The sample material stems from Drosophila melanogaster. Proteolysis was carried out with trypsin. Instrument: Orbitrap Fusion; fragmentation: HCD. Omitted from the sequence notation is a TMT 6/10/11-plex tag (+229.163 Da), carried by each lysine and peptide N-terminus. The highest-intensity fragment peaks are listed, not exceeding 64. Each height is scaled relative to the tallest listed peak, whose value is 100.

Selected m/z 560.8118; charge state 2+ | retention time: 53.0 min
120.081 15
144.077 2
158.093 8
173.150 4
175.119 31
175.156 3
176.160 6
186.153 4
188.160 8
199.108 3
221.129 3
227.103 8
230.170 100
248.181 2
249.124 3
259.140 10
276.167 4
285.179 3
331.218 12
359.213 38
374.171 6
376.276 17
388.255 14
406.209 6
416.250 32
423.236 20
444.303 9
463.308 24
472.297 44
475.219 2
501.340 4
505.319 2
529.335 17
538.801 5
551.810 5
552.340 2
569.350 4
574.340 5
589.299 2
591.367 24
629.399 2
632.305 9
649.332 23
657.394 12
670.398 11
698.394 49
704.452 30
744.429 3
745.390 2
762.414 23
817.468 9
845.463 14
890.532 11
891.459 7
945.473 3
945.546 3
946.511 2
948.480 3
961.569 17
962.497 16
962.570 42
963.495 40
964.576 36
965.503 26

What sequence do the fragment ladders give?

Converting the precursor at m/z 560.8118 (2+) to neutral mass gives 1119.609 Da.

y series, reading in from the C-terminus, initial value water plus a proton (19.018):
y1 175.119: +156.101 = R
y2 276.167: +101.048 = T
y3 423.236: +147.069 = F
y5 649.332: +226.096 = a gap that could be E + P
y6 762.414: +113.082 = L/I
From the end of the y ladder to the whole peptide (MH+): 358.20 = E with the terminal +229.16

The b series is read from the N-terminus and starts from a proton (1.007):
b1 359.213: +358.206 = E with the terminal +229.16
b2 472.297: +113.084 = L/I
b3 569.350: +97.053 = P
b4 698.394: +129.044 = E
b5 845.463: +147.069 = F
b6 946.511: +101.048 = T
Spacing between the final b ion and MH+ minus water: 156.09 = R

The matched sequence, ELPEFTR, has a theoretical mass of 1119.613 Da. The masses do not tell L from I, so that choice is not read from the ladders.

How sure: 99%
Peak assignments:
120.081	imm F
158.093	y1-NH3
175.119	y1
230.170	whole tag
259.140	y2-NH3
276.167	y2
331.218	a1
359.213	b1
374.171	int. PEF
406.209	y3-NH3
423.236	y3
444.303	a2
472.297	b2
475.219	int. PEFT
551.810	precursor-H2O²⁺
569.350	b3
632.305	y5-NH3
649.332	y5
670.398	a4
698.394	b4
745.390	y6-NH3
762.414	y6
817.468	a5
845.463	b5
946.511	b6